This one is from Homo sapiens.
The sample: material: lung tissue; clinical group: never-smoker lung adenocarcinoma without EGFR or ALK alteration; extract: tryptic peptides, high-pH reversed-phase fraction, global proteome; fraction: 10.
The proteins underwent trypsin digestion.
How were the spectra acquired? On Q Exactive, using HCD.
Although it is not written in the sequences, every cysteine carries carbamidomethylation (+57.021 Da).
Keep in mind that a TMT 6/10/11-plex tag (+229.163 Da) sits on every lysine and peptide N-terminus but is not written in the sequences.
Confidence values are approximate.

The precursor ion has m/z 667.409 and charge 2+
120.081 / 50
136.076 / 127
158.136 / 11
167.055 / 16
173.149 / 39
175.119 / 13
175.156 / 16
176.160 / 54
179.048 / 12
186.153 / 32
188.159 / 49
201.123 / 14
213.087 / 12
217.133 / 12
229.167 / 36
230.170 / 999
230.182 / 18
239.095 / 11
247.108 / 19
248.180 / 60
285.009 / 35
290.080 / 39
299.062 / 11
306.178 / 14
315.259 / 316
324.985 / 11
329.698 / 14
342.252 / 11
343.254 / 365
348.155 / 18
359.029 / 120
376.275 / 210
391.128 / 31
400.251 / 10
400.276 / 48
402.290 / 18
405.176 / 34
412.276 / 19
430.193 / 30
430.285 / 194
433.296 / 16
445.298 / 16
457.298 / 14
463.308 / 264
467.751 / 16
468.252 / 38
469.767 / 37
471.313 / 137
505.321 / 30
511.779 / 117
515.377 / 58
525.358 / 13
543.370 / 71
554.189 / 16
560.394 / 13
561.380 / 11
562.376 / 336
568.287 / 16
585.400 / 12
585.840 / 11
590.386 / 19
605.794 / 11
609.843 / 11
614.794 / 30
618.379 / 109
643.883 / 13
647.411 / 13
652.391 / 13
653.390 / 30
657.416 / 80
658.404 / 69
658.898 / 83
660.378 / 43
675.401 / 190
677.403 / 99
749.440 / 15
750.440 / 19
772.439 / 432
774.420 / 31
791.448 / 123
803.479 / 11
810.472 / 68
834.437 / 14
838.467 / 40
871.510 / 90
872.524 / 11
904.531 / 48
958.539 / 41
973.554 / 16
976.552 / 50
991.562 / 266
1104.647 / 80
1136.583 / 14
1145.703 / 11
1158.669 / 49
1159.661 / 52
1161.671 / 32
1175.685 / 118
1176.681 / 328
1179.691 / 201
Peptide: ISLNDVSK, 0.99
PTMs: only the fixed ones; Formula: C53[13C]8H106N12[15N]2O18; Monoisotopic mass: 1332.8019 Da; Explained intensity: 59%; Source protein: Protein mono-ADP-ribosyltransferase PARP4 (PARP4, Q9UKK3); Residues: 289-296; Species: Homo sapiens; Observed mass: 1332.803 Da; Order taken from the database: none
Annotated peaks:
whole tag	230.170
b5	772.439
b1	343.254
y3	562.376
a1	315.259
y7	991.562
y2	463.308
y1	376.275
b2	430.285
y5	791.448
y4	677.403
b6	871.510
prec-NH3 2+	658.898
b4	657.416
b3	543.370
prec-H2O 2+	658.404
a3	515.377
y6	904.531
y4-NH3	660.378
b7	958.539
y5-NH3	774.420
int. SLND	430.193
b2-H2O	412.276
a2	402.290
y2-H2O	445.298
y7-H2O	973.554
int. SL	201.123
b3-H2O	525.358